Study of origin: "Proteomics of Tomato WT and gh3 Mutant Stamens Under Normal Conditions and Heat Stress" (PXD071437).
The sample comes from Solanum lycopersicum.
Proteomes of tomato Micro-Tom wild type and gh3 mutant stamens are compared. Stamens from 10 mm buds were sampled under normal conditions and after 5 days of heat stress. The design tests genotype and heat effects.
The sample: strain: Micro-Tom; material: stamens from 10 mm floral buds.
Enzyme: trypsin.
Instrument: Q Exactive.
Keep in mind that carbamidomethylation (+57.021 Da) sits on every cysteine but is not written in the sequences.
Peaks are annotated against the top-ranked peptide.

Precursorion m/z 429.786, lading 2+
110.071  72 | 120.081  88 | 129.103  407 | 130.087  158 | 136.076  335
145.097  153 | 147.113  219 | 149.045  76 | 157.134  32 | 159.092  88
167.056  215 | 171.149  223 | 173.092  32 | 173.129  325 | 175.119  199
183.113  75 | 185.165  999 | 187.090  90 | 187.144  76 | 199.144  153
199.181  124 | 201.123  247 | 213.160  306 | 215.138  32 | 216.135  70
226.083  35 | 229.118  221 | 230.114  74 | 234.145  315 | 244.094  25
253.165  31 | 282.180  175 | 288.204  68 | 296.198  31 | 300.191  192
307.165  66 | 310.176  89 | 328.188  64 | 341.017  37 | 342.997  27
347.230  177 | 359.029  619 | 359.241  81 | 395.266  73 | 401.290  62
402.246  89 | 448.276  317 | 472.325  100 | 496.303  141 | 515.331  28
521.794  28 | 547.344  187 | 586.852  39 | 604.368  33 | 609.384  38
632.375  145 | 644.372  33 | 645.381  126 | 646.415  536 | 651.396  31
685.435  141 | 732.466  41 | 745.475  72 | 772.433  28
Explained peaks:
  147.113 y(1) +K
  234.145 y(2) +S
  347.230 y(3) +L
  448.276 y(4) +T
  547.344 y(5) +V
  646.415 y(6) +V
  745.475 y(7) +V
  213.160 b(2) +LV
  129.103 y(1)-H2O
  130.087 y(1)-NH3
  216.135 y(2)-H2O
  185.165 a(2)
  282.180 internal VVT-H2O
  300.191 internal VVT
Proposed peptide: LVVVTLSK
Match probability: 0.99
Modifications: none
Molecular formula: C40H75N9O11
Calculated monoisotopic mass: 857.5586 Da
Backbone bonds with an ion: 7 of 7
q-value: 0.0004
Protein: Phytocyanin domain-containing protein (A0A3Q7HHJ0)